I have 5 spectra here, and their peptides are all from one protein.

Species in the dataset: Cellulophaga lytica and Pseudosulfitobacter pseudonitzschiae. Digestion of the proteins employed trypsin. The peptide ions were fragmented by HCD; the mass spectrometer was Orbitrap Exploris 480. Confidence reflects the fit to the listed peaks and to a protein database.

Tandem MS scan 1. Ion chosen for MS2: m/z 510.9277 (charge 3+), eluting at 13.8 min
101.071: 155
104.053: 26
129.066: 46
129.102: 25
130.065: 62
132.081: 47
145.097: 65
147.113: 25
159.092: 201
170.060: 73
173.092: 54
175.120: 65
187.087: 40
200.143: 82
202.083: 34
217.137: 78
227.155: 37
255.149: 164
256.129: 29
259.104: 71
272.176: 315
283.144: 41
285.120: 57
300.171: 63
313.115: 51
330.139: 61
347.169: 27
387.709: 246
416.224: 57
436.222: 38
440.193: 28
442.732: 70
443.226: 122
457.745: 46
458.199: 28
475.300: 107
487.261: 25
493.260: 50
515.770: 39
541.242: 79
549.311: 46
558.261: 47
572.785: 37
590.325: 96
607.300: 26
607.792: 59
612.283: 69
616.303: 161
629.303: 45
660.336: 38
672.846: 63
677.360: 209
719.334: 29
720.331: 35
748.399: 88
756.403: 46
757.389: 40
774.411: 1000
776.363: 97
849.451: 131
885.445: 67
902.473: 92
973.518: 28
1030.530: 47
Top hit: WLSNGAQPSDTAKR
Probability: 99%
Alternative assignments: none
Annotation:
774.411: y7
272.176: a2
387.709: y7++
677.360: y6
159.092: Imm-W
616.303: y12++
101.071: Imm-Q
443.226: y8-NH3++
475.300: y4
590.325: y5
902.473: y8
541.242: b5-NH3
259.104: int. SNG
442.732: y8-H2O++
612.283: b6-NH3
885.445: y8-NH3
175.120: y1
300.171: b2
672.846: y13++
330.139: int. SNGA
607.792: y12-NH3++
1030.530: y10
558.261: b5
129.066: int. GA
756.403: y7-H2O
629.303: b6
757.389: y7-NH3
515.770: y10++
660.336: y6-NH3
572.785: y11++
202.083: int. SN
973.518: y9
607.300: y12-H2O++
487.261: y9++
Likely interfering peptide: ATTAQISMAK (2+), giving y1 147.113, b2 173.092, y4 436.222, y5 549.311, y7 748.399, y8 849.451

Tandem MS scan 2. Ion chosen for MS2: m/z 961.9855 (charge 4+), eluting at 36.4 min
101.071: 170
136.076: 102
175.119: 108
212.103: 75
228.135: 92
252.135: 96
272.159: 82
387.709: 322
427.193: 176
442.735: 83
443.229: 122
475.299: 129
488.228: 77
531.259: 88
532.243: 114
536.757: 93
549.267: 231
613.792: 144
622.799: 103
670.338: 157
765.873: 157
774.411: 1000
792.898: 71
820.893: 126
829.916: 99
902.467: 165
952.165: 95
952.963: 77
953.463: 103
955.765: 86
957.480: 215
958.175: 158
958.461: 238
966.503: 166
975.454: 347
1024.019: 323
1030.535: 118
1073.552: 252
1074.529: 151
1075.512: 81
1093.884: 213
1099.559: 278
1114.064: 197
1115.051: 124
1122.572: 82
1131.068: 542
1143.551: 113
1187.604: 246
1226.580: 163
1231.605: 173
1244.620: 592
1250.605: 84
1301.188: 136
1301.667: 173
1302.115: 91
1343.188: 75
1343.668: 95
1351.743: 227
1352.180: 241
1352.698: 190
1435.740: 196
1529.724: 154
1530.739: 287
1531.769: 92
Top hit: LGTYNPNTNPATINLDVDSSVKWLSNGAQPSDTAKR
Probability: 99%
Alternative assignments: none
Annotation:
774.411: y7
1244.620: y23++
1131.068: y21++
975.454: b9
1024.019: y19++
387.709: y7++
1099.559: y31+++
1073.552: y20++
1187.604: y22++
549.267: b5
957.480: y27+++
1435.740: y27++
427.193: int. NPNT
1231.605: y12
101.071: Imm-Q
966.503: y18++
902.467: y8
1226.580: b12-H2O
1301.188: y24++
475.299: y4
443.229: y8-NH3++
1030.535: y10
532.243: b5-NH3
1143.551: b11
175.119: y1
136.076: Imm-Y
228.135: int. IN
531.259: b5-H2O
442.735: y8-H2O++
272.159: b3
1343.188: y25-NH3++
212.103: int. NP

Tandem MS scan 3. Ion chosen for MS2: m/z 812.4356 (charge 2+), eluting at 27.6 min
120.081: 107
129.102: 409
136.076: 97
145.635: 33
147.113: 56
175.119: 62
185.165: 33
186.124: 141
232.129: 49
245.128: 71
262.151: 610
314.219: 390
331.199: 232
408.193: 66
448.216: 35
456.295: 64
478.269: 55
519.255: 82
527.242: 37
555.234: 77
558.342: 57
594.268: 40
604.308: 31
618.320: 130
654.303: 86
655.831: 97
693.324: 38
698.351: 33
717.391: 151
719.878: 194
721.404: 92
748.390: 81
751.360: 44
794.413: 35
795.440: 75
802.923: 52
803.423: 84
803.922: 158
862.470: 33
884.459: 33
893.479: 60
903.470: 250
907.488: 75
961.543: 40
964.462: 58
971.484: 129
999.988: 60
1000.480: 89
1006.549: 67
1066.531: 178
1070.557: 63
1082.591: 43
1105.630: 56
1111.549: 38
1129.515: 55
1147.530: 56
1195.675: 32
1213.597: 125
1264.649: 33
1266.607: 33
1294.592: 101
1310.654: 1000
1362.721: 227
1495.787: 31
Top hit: KGKPFYWVVAADSR
Probability: 99%
Alternative assignments: none
Annotation:
1310.654: y11
262.151: y2
314.219: b3
903.470: y8
1362.721: b12
719.878: y12++
1066.531: y9
803.922: precursor-NH3++
717.391: y7
186.124: b2
618.320: y6
1213.597: y10
120.081: Imm-F
655.831: y11++
136.076: Imm-Y
721.404: b6
519.255: y5
748.390: y13++
907.488: b7
245.128: y2-NH3
1006.549: b8
408.193: int. PFY
175.119: y1
558.342: b5
1105.630: b9
594.268: int. PFYW
448.216: y4
Likely interfering peptide: AGTMGHVSATSFFPSK (2+), giving y1 147.113, y3 331.199, y4 478.269, b6 555.234, b7 654.303, y9 971.484, y10 1070.557, b13 1294.592

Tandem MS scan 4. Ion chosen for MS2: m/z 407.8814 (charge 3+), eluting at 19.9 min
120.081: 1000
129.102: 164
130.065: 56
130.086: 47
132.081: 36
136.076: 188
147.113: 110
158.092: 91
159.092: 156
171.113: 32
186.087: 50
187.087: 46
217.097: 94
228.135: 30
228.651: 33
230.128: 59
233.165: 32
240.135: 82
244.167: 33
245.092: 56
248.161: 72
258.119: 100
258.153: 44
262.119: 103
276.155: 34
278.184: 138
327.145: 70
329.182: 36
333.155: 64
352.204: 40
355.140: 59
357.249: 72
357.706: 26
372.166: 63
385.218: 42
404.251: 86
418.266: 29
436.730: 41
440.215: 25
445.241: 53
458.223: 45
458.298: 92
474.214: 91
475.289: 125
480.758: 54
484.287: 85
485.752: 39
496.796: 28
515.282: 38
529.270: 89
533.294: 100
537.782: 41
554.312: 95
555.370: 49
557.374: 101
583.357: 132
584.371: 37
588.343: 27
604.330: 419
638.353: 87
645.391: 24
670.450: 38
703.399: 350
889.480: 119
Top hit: FNAWVAEKEK
Probability: 99%
Alternative assignments: none
Annotation:
120.081: Imm-F
604.330: y5
703.399: y6
129.102: y1-H2O
159.092: Imm-W
889.480: y7
147.113: y1
262.119: b2
533.294: y4
158.092: int. NA-CO
529.270: y9-NH3++
404.251: y3
333.155: b3
372.166: int. NAW
245.092: b2-NH3
480.758: y8++
445.241: y7++
186.087: int. NA
130.086: y1-NH3
458.223: int. AEKE
537.782: y9++
436.730: y7-NH3++
352.204: y6++
515.282: y4-H2O
329.182: int. AEK
276.155: y2
171.113: int. VA
Likely interfering peptide: LDRVVYGGLTK (3+), giving y2 248.161, b3 385.218, y4 418.266, y5 475.289, b4 484.287, b5 583.357, y6 638.353

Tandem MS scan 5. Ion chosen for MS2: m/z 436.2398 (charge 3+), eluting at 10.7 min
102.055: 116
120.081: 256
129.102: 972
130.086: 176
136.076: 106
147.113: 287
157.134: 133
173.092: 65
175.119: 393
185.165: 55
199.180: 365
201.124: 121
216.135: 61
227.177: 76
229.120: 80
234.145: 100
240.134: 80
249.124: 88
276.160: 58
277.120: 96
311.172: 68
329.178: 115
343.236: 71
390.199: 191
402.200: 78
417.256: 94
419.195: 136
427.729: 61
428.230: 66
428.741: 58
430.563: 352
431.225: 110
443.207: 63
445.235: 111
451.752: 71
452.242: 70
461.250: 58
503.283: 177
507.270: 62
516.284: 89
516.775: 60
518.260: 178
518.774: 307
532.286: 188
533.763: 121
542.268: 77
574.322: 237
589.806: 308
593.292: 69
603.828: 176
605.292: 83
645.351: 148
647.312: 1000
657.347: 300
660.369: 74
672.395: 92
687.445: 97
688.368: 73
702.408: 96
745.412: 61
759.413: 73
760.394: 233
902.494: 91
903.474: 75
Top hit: KFEAEKAINEK
Probability: 99%
Alternative assignments: none
Annotation:
129.102: y1-H2O
430.563: precursor-NH3+++
589.806: y10++
147.113: y1
120.081: Imm-F
574.322: y5
390.199: y3
503.283: y4
130.086: y1-NH3
102.055: Imm-E
702.408: y6
902.494: y8
516.284: b9++
605.292: b5
451.752: y8++
507.270: b9-H2O++
276.160: y2

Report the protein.
Small ribosomal subunit protein bS16 (rpsP, F0RAW8, Cellulophaga lytica).

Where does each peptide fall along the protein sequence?
KGKPFYWVVAADSR (13-26), LGTYNPNTNPATINLDVDSSVKWLSNGAQPSDTAKR (37-72), WLSNGAQPSDTAKR (59-72), FNAWVAEKEK (103-112), KFEAEKAINEK (132-142).

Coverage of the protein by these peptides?
Coverage: 71 of 172 residues, 41%.